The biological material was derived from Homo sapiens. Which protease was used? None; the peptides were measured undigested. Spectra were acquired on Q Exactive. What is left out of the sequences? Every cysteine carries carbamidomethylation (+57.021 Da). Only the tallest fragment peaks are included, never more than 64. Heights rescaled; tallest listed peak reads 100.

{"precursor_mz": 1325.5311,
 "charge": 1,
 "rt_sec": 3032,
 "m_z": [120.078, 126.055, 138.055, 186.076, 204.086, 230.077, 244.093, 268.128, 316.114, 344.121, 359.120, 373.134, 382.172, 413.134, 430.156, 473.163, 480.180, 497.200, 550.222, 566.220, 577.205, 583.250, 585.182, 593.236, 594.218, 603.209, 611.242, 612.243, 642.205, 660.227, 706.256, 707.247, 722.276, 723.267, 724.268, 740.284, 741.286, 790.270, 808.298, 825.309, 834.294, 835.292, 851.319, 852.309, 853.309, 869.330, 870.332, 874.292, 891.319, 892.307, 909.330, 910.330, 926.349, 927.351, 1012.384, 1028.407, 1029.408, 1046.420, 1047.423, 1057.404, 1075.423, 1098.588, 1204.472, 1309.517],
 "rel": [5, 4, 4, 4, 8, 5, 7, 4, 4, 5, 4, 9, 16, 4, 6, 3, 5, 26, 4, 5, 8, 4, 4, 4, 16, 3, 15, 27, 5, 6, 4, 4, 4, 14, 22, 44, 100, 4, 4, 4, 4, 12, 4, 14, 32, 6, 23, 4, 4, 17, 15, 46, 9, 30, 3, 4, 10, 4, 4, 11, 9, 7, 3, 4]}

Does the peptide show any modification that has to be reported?
Yes. Modification(s): cyclisation to pyroglutamate on the N-terminus.

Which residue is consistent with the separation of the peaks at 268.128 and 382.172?
The spacing comes out at 114.044. That corresponds to asparagine (N), residue mass 114.043.

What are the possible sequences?
[Gln->pyro-Glu]-QGVNDNEEGFFS
ID confidence: confident

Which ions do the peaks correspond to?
{"b7+": 740.28, "b5+": 497.20, "b6-NH3+": 594.22, "b4+": 382.17, "b6+": 611.24, "b9-NH3+": 909.33, "NEE internal": 373.13, "b9+": 926.35, "NEEG internal": 430.16, "b8+": 869.33, "NDN internal": 344.12, "b7-H2O+": 722.28, "DNE internal": 359.12, "b6-H2O+": 593.24, "b8-H2O+": 851.32, "EEG internal": 316.11, "b3+": 268.13, "a6+": 583.25, "NDNE internal": 473.16}